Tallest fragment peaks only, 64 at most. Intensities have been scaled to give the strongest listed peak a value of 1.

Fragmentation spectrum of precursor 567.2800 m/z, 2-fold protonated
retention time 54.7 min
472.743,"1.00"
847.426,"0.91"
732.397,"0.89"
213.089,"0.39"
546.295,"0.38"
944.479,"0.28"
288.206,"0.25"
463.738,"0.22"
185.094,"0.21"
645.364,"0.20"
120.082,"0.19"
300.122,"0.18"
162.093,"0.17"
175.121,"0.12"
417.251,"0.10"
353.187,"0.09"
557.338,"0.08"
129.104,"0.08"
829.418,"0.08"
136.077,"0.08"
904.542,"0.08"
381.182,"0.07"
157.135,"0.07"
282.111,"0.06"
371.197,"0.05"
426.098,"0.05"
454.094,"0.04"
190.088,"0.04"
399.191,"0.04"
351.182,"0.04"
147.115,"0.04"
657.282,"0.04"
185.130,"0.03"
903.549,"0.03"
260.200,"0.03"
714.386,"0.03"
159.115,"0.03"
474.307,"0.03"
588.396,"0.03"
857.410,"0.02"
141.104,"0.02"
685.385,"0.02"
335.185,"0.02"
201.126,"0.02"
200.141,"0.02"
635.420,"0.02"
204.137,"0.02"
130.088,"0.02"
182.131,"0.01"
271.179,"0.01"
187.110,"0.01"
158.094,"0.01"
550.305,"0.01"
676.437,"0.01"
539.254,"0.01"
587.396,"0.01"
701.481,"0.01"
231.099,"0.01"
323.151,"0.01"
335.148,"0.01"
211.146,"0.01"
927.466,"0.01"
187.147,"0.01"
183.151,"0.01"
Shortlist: {"[Acetyl]-FPDSVEELR": "confident"}
Elemental formula: C50H76N12O18 | Share of listed intensity explained: 82% | Precursor neutral mass: 1132.545 Da
Peak assignments: y1 = 175.12; y2 = 288.21; y3 = 417.25; y4 = 546.30; y5 = 645.36; y6 = 732.40; y7 = 847.43; y8 = 944.48; y8(2+) = 472.74; b1 = 190.09; y1-NH3 = 158.09; y2-NH3 = 271.18; y6-H2O = 714.39; y7-H2O = 829.42; y8-H2O(2+) = 463.74; a1 = 162.09; SV-CO internal = 159.12; PD-CO internal = 185.09; SV internal = 187.11; PD internal = 213.09; PDS-H2O internal = 282.11; PDS internal = 300.12; PDSV internal = 399.19; PDSVEE internal = 657.28; imm. F = 120.08

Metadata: The specimen is from Homo sapiens. Digestion was done with trypsin. The method of fragmentation was HCD.